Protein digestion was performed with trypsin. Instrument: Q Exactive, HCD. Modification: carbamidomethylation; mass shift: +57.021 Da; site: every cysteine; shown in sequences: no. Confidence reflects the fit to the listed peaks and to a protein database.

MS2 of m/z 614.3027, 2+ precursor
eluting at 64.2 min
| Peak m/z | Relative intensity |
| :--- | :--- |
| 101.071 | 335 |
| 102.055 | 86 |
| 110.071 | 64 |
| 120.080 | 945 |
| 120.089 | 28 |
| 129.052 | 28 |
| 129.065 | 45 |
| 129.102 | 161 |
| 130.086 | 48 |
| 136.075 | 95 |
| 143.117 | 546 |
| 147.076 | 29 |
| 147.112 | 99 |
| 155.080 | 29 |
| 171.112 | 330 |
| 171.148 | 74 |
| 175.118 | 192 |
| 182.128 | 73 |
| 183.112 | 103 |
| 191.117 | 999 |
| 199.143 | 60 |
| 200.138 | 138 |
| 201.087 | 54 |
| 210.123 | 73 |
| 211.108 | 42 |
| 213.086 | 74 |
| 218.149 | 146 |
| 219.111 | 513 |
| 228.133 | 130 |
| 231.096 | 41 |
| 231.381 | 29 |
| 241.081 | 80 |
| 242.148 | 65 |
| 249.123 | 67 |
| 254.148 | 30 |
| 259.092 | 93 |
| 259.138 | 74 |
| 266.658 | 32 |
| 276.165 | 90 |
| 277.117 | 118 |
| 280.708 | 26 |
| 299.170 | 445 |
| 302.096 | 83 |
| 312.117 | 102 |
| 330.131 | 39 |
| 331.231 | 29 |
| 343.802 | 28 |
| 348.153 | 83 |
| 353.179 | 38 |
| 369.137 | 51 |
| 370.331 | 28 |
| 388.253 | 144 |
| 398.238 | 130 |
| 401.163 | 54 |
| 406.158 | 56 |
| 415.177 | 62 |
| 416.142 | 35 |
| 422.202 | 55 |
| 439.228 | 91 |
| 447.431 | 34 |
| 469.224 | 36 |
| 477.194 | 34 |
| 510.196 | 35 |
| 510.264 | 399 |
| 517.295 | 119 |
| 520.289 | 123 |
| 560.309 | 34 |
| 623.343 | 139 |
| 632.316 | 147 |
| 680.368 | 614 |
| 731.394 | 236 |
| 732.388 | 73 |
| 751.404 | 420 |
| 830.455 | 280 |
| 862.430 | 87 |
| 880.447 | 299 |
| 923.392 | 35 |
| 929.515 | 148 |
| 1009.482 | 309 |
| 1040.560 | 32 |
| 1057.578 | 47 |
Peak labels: 175.12 is y1; 276.17 is y2; 439.23 is y3; 510.26 is y4; 623.34 is y5; 680.37 is y6; 751.40 is y7; 880.45 is y8; 1009.48 is y9; 219.11 is b2; 348.15 is b3; 477.19 is b4; 259.14 is y2-NH3; 422.20 is y3-NH3; 862.43 is y8-H2O; 191.12 is a2; 101.07 is int AG-CO; 129.07 is int AG; 143.12 is int GI-CO; 171.11 is int GI; 201.09 is int EA; 231.10 is int EE-CO; 241.08 is int EE-H2O; 242.15 is int AGI; 249.12 is int FE-CO; 259.09 is int EE; 277.12 is int FE; 406.16 is int FEE; 102.06 is Imm-E; 120.08 is Imm-F; 136.08 is Imm-Y
Match: AFEEAGIAYTR
Confidence: 0.99
Also possible: none found
Error: -1.9 ppm
Bond coverage: 9 of 10
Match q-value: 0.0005
Neutral mass: 1226.591 Da
Order not fixed by the main ion series: A1-F2